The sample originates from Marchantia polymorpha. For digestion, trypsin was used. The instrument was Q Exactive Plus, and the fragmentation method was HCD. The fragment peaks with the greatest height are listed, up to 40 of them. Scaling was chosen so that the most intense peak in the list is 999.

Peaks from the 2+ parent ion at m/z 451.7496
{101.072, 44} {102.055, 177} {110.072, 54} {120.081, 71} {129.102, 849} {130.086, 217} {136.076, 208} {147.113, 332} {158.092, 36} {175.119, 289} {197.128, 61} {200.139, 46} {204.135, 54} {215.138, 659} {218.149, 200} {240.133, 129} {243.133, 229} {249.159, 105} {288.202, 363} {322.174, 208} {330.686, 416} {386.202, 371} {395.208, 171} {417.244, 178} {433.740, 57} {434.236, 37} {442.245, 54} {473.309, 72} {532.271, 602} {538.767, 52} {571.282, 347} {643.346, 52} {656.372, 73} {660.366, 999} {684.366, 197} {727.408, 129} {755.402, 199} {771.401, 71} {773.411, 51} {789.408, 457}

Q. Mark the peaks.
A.
  660.366 y5
  215.138 a2
  532.271 y4
  789.408 y6
  330.686 y5++
  386.202 y6-H2O++
  288.202 y2
  175.119 y1
  243.133 b2
  322.174 y5-NH3++
  417.244 y3
  102.055 E immonium
  395.208 y6++
  771.401 y6-H2O
  158.092 y1-NH3

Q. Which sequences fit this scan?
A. LEKDEIR
Estimated confidence: 99%
Also possible: -

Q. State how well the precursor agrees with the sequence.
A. Calc. m/z 451.7507, error -2.5 ppm.